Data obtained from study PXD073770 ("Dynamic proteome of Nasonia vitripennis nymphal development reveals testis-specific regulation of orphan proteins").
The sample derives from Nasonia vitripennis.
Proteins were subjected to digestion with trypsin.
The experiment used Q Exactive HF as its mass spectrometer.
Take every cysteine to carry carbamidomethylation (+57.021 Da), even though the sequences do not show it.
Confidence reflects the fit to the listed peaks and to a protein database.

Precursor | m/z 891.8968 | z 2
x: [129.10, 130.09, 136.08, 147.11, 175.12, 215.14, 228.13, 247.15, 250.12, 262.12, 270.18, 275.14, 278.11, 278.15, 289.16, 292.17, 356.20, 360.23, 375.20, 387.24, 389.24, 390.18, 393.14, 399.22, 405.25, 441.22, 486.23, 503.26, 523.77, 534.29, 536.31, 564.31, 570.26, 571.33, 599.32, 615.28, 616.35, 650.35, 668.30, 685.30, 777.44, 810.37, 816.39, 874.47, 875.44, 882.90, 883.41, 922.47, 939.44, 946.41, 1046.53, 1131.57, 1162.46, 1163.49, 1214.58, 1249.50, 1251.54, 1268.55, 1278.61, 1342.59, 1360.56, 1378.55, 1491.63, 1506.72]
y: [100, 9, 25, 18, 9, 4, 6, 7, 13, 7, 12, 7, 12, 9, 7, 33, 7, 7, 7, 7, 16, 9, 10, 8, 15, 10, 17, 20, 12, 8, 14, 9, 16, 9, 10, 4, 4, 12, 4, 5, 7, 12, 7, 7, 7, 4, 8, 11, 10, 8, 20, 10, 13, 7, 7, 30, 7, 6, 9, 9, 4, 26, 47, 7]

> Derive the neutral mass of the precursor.
Neutral mass = 2 × (m/z − 1.00728) = 1781.779 Da.

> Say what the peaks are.
- y1-H2O, 129.10
- y1-NH3, 130.09
- immonium Y, 136.08
- y1, 147.11
- b2-NH3, 275.14
- y2, 278.15
- b2, 292.17
- b3-H2O, 387.24
- b3, 405.25
- y3, 441.22
- b4, 534.29
- y4, 570.26
- y13++, 810.37
- precursor-H2O++, 882.90
- precursor-H2O++ 13C, 883.41
- y7, 946.41
- y9, 1162.46
- y10, 1249.50
- b11, 1342.59
- y11, 1378.55
- y12, 1491.63

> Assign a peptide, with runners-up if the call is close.
YKLESSENFDEYMK
Confidence: 0.99

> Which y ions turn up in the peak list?
y1, y2, y3, y4, y7, y9, y10, y11, y12 and y13.

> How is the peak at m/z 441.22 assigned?
The peak at m/z 441.22 is the ion y3, which here means the last 3 residues (YMK), charge 1+.

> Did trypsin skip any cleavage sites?
1 missed: after K2.

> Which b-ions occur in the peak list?
b2, b3, b4 and b11.